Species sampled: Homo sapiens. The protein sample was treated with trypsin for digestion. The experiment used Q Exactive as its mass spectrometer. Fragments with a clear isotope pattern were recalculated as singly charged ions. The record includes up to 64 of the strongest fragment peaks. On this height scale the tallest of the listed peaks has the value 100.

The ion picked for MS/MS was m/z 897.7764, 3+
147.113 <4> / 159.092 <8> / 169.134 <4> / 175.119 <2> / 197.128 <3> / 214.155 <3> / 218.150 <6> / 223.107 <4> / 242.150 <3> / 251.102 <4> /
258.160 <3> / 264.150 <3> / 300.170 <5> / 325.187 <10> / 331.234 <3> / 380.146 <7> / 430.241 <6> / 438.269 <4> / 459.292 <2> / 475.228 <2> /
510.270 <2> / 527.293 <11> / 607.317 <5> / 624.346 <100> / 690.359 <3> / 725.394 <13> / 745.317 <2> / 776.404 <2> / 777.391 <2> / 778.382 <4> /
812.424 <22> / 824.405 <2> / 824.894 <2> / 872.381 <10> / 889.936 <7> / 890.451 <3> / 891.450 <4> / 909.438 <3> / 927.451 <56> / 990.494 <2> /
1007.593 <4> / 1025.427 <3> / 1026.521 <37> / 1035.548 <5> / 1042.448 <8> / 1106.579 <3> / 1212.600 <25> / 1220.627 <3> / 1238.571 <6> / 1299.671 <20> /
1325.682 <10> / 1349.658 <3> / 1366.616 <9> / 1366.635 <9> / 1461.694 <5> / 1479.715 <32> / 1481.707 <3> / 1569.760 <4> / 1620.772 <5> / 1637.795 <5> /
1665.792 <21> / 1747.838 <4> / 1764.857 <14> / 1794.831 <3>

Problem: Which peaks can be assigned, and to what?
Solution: 624.346 = y6+, 927.451 = y9+, 1026.521 = y10+, 1479.715 = b13+, 1212.600 = y11+, 812.424 = y8+, 1665.792 = b14+, 1764.857 = b15+, 725.394 = y7+, 527.293 = y5+, 1325.682 = y12+, 325.187 = internal PVQ, 1366.635 = b12+, 1042.448 = b9+, 159.092 = immonium W, 1238.571 = b11+, 430.241 = y4+, 1637.795 = a14+, 1461.694 = b13-H2O+, 607.317 = y6-NH3+, 300.170 = internal LW, 438.269 = internal PVQL, 1747.838 = b15-NH3+, 169.134 = internal PV-CO, 197.128 = internal PV, 1025.427 = b9-NH3+, 214.155 = internal QL-CO, 909.438 = y9-H2O+, 264.150 = y5++, 242.150 = internal QL, 175.119 = y1+, 510.270 = y5-NH3+, 824.894 = b14-NH3++

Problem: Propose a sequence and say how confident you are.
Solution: M[+15.9949]FCQLAKTCPVQLWVDSTPPPGTR
Est. probability: 0.99

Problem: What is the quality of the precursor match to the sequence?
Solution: The expected m/z is 897.7746, making the error +2.0 ppm.